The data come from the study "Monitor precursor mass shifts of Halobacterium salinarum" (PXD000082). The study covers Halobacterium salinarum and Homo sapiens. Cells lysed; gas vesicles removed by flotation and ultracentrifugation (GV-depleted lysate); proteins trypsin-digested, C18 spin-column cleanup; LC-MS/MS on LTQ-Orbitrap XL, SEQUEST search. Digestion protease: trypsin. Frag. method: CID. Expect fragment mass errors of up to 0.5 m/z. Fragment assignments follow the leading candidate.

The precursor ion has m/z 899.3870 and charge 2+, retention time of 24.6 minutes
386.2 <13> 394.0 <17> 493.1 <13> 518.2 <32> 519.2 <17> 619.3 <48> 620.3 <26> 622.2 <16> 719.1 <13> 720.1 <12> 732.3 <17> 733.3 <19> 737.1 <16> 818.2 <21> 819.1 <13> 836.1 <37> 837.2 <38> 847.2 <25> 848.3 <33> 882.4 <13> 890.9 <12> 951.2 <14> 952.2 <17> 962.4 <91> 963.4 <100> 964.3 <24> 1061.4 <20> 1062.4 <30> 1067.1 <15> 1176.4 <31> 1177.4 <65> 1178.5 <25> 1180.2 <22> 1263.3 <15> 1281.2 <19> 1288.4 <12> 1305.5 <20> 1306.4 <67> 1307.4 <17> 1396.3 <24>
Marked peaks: 518.2 (y4) | 619.3 (y5) | 732.3 (y6) | 847.2 (y7) | 962.4 (y8) | 1061.4 (y9) | 1176.4 (y10) | 1305.5 (y11) | 394.0 (b3) | 493.1 (b4) | 622.2 (b5) | 737.1 (b6) | 836.1 (b7) | 951.2 (b8) | 386.2 (y3-NH3) | 1288.4 (y11-NH3) | 719.1 (b6-H2O) | 818.2 (b7-H2O or y14++)
Putative peptide: YDDVEDVDDLTDQQK, very high, 99%
Modified residues: none | Chemical formula: C74H112N18O34 | Calculated monoisotopic mass: 1796.7588 Da | Mass error: +0.3 ppm | Matched intensity: 42% | Taxon: Halobacterium salinarum | Neutral mass: 1796.759 Da